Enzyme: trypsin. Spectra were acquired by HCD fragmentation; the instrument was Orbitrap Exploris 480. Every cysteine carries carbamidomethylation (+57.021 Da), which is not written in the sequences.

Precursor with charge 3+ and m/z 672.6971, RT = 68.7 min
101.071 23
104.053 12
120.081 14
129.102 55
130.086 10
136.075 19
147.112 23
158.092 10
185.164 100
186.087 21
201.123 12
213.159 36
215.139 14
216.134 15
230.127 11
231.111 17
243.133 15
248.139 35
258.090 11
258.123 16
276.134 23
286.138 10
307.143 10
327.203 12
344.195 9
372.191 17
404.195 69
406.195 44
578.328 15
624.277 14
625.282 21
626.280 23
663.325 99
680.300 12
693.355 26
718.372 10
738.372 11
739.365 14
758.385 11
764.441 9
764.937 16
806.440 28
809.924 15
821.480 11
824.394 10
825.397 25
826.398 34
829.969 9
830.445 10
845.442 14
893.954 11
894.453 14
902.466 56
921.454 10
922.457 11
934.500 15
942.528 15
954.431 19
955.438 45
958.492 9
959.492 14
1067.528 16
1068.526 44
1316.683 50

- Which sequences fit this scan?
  {"LVNASSKPADVQIDFNGLK": 0.99}

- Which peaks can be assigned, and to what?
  {"Imm-Q": 101.071, "Imm-F": 120.081, "y1-H2O": 129.102, "y1-NH3": 130.086, "y1": 147.112, "a2": 185.164, "b2": 213.159, "y4(2+)": 216.134, "ADV internal": 286.138, "b3": 327.203, "y5": 578.328, "y6": 693.355, "y7": 806.440, "y15(2+)": 809.924, "y16(2+)": 845.442, "y17-NH3(2+)": 893.954, "y17-NH3(2+) iso1": 894.453, "y17(2+)": 902.466, "y8": 934.500, "y12": 1316.683}
Looks chimeric with: QFIESLGYPCK/2 at m/z 671.33, with b2 276.134, y2 307.143, y3 404.195, y5 624.277, b6 718.372, y7 824.394